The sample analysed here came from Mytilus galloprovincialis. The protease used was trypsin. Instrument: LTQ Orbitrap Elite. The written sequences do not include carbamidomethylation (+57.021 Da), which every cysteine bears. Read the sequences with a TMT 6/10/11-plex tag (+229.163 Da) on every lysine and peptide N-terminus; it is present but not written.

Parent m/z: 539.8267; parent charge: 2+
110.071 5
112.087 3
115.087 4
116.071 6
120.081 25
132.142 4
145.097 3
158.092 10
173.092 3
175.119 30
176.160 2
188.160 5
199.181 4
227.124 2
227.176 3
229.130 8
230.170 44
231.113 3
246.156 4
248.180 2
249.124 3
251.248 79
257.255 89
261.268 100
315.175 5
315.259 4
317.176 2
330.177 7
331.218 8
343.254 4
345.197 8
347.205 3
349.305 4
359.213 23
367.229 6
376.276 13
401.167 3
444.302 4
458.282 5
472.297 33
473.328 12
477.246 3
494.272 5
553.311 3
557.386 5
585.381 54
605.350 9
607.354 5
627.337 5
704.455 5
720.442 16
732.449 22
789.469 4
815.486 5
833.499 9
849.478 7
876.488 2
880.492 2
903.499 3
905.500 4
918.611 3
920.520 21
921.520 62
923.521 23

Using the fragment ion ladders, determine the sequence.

A neutral mass of 1077.639 Da follows from the precursor at m/z 539.8267 with charge 2+.

y ions, from the C-terminus, starting at water plus a proton (19.018):
y1 175.119: +156.101 = R
y2 246.156: +71.037 = A
y3 347.205: +101.049 = T
y4 494.272: +147.067 = F
y5 607.354: +113.082 = L/I
y6 720.442: +113.088 = L/I
MH+ - last y ion: 358.20 = E with the terminal +229.16

b ladder (N-terminus first), start = proton (1.007):
b1 359.213: +358.206 = E with the terminal +229.16
b2 472.297: +113.084 = L/I
b3 585.381: +113.084 = L/I
b4 732.449: +147.068 = F
b5 833.499: +101.050 = T
Between the last b ion and the whole peptide (MH+ - H2O): 227.14 = a mass that would fit A + R, or L/I + N, or Q + V

ELIFTAR, calculated mass 1077.639 Da, is the peptide that was matched. These steps cannot tell L from I.

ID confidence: 0.98
Ion assignments: {"b3": 585.381, "intact tag": 230.170, "b2": 472.297, "y1": 175.119, "imm F": 120.081, "b1": 359.213, "b4": 732.449, "y6": 720.442, "y1-NH3": 158.092, "b5": 833.499, "a1": 331.218, "y2-NH3": 229.130, "y3-NH3": 330.177, "y5": 607.354, "a4": 704.455, "a3": 557.386, "b5-H2O": 815.486, "y4": 494.272, "y2": 246.156, "a2": 444.302, "y4-NH3": 477.246, "y3": 347.205, "imm R-NH3": 112.087}